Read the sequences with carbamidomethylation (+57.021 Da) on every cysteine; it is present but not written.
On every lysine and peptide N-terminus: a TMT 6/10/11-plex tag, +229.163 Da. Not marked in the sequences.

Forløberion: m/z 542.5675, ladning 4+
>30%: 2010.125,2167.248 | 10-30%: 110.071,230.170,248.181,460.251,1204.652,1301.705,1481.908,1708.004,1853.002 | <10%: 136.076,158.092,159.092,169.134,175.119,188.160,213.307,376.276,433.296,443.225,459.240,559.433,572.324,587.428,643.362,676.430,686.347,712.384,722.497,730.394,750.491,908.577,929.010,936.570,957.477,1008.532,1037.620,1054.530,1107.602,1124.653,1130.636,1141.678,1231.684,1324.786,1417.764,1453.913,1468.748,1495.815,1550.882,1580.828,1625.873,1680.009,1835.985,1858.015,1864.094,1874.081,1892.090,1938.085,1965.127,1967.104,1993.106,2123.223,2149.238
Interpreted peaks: [(136.076, "imm Y"), (158.092, "y1-NH3"), (159.092, "imm W"), (175.119, "y1"), (230.170, "intact tag"), (443.225, "y4-NH3"), (460.251, "y4"), (559.433, "a1"), (587.428, "b1"), (686.347, "y6"), (722.497, "a2"), (750.491, "b2"), (908.577, "a3"), (936.570, "b3"), (1037.620, "b4"), (1124.653, "b5"), (1130.636, "y8"), (1231.684, "y9"), (1417.764, "y10"), (1453.913, "a6"), (1481.908, "b6"), (1580.828, "y11"), (1680.009, "a8"), (1708.004, "b8"), (1864.094, "a10"), (1874.081, "b10-H2O"), (1892.090, "b10"), (2167.248, "p")]
Candidate: KYWTSKPEPSTR (confidence 0.99)
Modifications: only the fixed ones | Calculated mass: 2166.2406 Da | Mass error: +0.1 ppm | Intensity explained: 48% | Bonds covered: 9 of 11 | Order not fixed by the main ion series: P7-E8, P9-S10

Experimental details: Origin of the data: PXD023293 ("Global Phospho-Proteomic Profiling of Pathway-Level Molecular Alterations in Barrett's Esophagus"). Sample source (organism): Homo sapiens. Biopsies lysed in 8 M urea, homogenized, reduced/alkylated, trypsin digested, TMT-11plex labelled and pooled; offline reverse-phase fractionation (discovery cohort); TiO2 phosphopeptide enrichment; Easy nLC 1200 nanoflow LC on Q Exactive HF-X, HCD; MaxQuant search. Recorded for this sample: material: esophageal biopsy; multiplexed: Barrett's esophagus, paired adjacent normal and non-Barrett's control biopsies. The enzyme used for digestion was trypsin. Instrument used: Q Exactive HF-X. Multiply charged fragments may be listed at their singly charged m/z, since the data were charge-deconvoluted.